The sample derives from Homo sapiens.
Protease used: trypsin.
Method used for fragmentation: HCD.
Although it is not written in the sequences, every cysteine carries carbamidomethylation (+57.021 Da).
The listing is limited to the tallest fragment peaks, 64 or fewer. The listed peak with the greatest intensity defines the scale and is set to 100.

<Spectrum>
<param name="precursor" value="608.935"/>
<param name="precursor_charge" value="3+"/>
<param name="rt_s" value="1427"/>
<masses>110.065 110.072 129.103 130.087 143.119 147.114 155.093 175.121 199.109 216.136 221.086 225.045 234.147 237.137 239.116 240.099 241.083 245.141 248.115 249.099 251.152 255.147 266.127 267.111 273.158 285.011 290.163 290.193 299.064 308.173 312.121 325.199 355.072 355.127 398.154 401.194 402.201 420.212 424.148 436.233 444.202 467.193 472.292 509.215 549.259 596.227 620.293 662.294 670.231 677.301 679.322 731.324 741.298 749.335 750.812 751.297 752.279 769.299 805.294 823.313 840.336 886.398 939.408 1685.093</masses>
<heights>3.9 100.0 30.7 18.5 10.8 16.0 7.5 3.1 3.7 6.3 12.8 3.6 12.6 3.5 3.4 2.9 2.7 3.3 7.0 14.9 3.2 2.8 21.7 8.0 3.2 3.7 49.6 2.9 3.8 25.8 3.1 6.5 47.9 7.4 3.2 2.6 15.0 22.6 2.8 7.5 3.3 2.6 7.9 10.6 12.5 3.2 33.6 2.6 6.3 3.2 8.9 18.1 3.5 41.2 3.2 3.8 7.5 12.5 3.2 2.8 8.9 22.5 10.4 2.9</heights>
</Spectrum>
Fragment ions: 110.072 H immonium; 129.103 y1-H2O; 130.087 y1-NH3; 143.119 a2; 147.114 y1; 216.136 y2-H2O; 234.147 y2; 237.137 internal-VH; 239.116 internal-HE-CO; 249.099 internal-HE-H2O; 251.152 internal-LH; 266.127 y5-H2O++; 267.111 internal-HE; 273.158 y3-H2O; 290.163 b3-H2O; 308.173 b3; 402.201 y4-H2O; 420.212 y4; 436.233 b4; 467.193 internal-HEAE; 549.259 y5; 620.293 y6; 662.294 b6-H2O; 731.324 y7-H2O; 749.335 y7; 750.812 y13-NH3++; 823.313 b7-NH3; 840.336 b7; 886.398 y8; 939.408 b8
Sequence: GLHQQ[Deamidated]DCVHEAEEGSK
How sure: 0.95
Calculated monoisotopic mass: 1823.7744 Da; Share of listed intensity explained: 71%; Cleavages seen: 10 of 15; Source protein: TBC1 domain family member 14 (TBC1D14, Q9P2M4); Organism: Homo sapiens; Measured neutral mass: 1823.783 Da